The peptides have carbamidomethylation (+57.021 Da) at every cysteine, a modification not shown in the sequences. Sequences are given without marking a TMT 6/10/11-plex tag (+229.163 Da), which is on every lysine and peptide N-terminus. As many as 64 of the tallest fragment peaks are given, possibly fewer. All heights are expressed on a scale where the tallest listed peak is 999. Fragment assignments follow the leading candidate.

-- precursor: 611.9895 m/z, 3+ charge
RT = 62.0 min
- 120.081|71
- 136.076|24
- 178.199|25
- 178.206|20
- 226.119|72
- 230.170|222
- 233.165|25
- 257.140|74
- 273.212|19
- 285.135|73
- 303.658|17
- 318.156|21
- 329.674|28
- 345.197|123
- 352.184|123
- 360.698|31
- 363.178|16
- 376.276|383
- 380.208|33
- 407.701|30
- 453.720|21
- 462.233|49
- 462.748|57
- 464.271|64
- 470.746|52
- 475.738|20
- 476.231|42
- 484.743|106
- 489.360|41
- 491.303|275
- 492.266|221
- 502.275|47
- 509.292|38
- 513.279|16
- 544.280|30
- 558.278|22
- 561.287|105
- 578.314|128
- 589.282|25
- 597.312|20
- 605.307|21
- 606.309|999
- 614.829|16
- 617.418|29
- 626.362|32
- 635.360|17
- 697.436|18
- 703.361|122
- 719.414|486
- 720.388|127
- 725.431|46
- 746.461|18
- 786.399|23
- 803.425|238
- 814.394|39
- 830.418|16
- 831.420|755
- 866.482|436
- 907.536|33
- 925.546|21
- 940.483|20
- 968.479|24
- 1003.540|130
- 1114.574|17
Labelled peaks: {"y1 +K": 376.276, "y2 +D": 491.303, "y4 +LD": 719.414, "y5 +F": 866.482, "y6 +H": 1003.540, "y6++": 502.275, "b1 +D": 345.197, "b2 +F": 492.266, "b3 +N": 606.309, "b4 +P": 703.361, "b5 +Q": 831.420, "b6 +H": 968.479, "b6++": 484.743, "b7++ +F": 558.278, "y7-NH3": 1114.574, "b3-NH3": 589.282, "b5-NH3": 814.394, "b6-H2O++": 475.738, "b6-NH3++": 476.231, "a2": 464.271, "a3": 578.314, "a5": 803.425, "a6": 940.483, "PQ internal": 226.119, "HF-CO internal": 257.140, "HF internal": 285.135, "PQH internal": 363.178, "Imm-F": 120.081, "intact tag": 230.170}
Plausible peptides:
  DFNPQHFLDDK (0.99)
Modified residues: only the fixed ones
Elemental formula: C78[13C]8H126N18[15N]2O24
Precursor error: +0.2 ppm
Matched intensity: 81%
Bonds covered: 9 of 10
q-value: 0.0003
Neutral mass: 1832.947 Da
Stretches of unproven order: L8-D9

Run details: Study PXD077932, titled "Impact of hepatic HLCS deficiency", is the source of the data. This one is from Mus musculus. Conditions of this sample: run type: fraction series; material: liver; genotype: Hlcs floxed; time: 24 h fasted; tmt mix: eGFP-injected control and iCre-injected Hlcs liver knockout; fraction: 3. Protease for the digest: trypsin. These are HCD spectra acquired on Orbitrap Fusion Lumos.